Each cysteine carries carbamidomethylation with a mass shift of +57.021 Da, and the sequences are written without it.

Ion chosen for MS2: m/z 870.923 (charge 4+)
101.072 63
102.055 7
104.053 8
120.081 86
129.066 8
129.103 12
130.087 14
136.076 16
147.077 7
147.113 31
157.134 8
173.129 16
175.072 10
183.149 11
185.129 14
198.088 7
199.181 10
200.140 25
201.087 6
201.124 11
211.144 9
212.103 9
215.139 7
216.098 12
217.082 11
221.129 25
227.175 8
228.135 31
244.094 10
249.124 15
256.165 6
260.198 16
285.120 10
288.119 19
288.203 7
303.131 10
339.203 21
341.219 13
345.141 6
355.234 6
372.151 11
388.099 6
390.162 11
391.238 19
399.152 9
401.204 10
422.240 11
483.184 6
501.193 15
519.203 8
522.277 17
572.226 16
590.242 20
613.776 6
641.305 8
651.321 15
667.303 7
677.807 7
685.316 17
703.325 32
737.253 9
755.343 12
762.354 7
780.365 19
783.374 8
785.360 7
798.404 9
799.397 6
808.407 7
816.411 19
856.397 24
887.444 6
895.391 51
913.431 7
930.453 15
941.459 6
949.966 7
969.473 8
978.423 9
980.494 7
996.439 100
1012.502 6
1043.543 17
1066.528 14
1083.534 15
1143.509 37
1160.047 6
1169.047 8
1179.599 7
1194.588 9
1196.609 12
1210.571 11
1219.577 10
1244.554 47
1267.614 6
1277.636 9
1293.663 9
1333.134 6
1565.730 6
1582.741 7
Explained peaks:
ion	m/z
y1 +K	147.113
y2 +I	260.198
y3 +M	391.238
y4 +M	522.277
y5 +E	651.321
y6 +E	780.365
y7 +D	895.391
y8 +T	996.439
y9 +F	1143.509
y10 +T	1244.554
y13 +PLQ	1582.741
y20^2+	1169.047
y21^2+ +T	1219.577
y23^2+ +NI	1333.134
b2 +SS	175.072
b3 +Q	303.131
b4 +S	390.162
b5 +E	519.203
b6 +A	590.242
b7 +L	703.325
b8 +L	816.411
b9 +N	930.453
b10 +I	1043.543
b18^2+	949.966
y1-H2O	129.103
y1-NH3	130.087
y6-H2O	762.354
y8-H2O	978.423
y10-H2O^2+	613.776
y11-H2O^2+	677.807
y13-NH3	1565.730
y20-H2O^2+	1160.047
y21-H2O^2+	1210.571
y22-NH3^2+	1267.614
b3-H2O	285.120
b4-H2O	372.151
b5-H2O	501.193
b6-H2O	572.226
b7-H2O	685.316
b8-H2O	798.404
b9-NH3	913.431
b18-NH3^2+	941.459
a2	147.077
AL-CO internal	157.134
PL-CO internal	183.149
AL internal	185.129
SQ-H2O internal	198.088
LL-CO internal	199.181
LN-CO internal	200.140
EA internal	201.087
PL internal	211.144
IT internal	215.139
SQ internal	216.098
SE internal	217.082
TF-CO internal	221.129
LL internal	227.175
LN internal	228.135
TF internal	249.124
SEA internal	288.119
PLQ internal	339.203
LLN internal	341.219
QSE internal	345.141
SEAL internal	401.204
imm. Q	101.072
imm. E	102.055
imm. M	104.053
imm. F	120.081
Top hit: SSQSEALLNITNN[Deamidated]GIHFAPLQTFTDEEMMIK (prob. 80%); SSQSEALLNITN[Deamidated]NGIHFAPLQTFTDEEMMIK (prob. 15%)
Protein: Short/branched chain specific acyl-CoA dehydrogenase, mitochondrial (ACADSB, P45954); Precursor neutral mass: 3479.663 Da

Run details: organism=Homo sapiens. The sample: material: kidney tissue; method: LC-MS/MS, Q Exactive HF. Proteins were proteolysed with trypsin. Frag. method: HCD.